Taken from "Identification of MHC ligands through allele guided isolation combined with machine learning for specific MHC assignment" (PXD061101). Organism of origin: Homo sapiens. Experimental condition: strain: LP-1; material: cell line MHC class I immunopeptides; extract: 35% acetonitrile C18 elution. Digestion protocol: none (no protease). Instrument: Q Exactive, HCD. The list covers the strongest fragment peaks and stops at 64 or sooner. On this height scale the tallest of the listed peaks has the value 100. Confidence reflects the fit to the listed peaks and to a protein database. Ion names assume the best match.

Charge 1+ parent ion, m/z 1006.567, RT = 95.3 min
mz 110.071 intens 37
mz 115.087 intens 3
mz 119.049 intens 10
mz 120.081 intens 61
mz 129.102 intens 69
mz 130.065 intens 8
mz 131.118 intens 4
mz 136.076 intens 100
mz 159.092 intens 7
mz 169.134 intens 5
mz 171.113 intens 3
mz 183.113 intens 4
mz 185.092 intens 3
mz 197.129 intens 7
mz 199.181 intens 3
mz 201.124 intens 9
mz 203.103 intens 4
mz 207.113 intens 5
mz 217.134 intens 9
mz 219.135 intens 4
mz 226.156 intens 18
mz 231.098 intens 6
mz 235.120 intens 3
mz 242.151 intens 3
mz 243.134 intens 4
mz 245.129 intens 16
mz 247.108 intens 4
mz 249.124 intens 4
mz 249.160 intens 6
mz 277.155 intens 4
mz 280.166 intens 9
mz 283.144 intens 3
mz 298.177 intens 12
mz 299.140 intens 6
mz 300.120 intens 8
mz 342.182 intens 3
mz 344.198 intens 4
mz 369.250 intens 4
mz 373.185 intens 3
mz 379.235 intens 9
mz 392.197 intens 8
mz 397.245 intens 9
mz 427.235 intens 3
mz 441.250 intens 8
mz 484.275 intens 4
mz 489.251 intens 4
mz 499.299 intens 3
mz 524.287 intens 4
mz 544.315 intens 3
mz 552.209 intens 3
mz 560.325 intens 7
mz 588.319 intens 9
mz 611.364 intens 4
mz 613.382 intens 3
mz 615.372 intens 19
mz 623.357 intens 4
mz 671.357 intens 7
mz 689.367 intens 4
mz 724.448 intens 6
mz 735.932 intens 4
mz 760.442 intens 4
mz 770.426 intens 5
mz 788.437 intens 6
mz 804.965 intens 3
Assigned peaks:
219.14  y2
615.37  y6
245.13  b2
392.20  b3
489.25  b4
588.32  b5
689.37  b6
788.44  b7
201.12  y2-H2O
671.36  b6-H2O
770.43  b7-H2O
217.13  a2
560.33  a5
760.44  a7
280.17  int PVT-H2O
298.18  int PVT
342.18  int PFP
344.20  int FPV
397.25  int PVTV
441.25  int PFPV
484.28  int PVTVS
120.08  imm. F
Rank 1: FPFPVTVSL
Confidence in the match: highly likely
Mods: none | Formula: C51H75N9O12 | Theoretical neutral mass: 1005.5535 Da | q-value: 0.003 | Taxon: Homo sapiens | Observed mass: 1005.560 Da | Order taken from the database: F1-P2, S8-L9